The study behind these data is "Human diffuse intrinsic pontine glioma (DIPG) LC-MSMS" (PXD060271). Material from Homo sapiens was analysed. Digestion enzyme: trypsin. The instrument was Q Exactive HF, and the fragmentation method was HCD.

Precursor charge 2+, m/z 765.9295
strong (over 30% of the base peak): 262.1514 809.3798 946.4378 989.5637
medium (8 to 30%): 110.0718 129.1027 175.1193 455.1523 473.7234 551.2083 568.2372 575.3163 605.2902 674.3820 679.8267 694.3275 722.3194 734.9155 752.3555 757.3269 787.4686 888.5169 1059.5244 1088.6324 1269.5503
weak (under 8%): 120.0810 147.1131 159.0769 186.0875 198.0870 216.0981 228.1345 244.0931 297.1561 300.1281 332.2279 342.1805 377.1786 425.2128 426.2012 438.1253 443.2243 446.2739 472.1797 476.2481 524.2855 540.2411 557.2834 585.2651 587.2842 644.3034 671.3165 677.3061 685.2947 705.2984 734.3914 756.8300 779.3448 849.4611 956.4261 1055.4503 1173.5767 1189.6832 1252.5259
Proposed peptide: AGVNTVTTLVENK(cam)K
Match confidence: strong
Modifications: carbamidomethylation on K13 | Formula: C65H115N19O23 | Error: +2.0 ppm | Species: Homo sapiens | Measured neutral mass: 1529.844 Da | Stretches of unproven order: A1-V3
Annotated peaks: 129.1027 y(1)-H2O+; 147.1131 y(1)+; 228.1345 b(3)+; 332.2279 y(2)+; 342.1805 b(4)+; 425.2128 b(5)-H2O+; 426.2012 b(5)-NH3+; 443.2243 b(5)+; 446.2739 y(3)+; 524.2855 b(6)-H2O+; 575.3163 y(4)+; 674.3820 y(5)+; 787.4686 y(6)+; 888.5169 y(7)+; 989.5637 y(8)+; 1088.6324 y(9)+; 1189.6832 y(10)+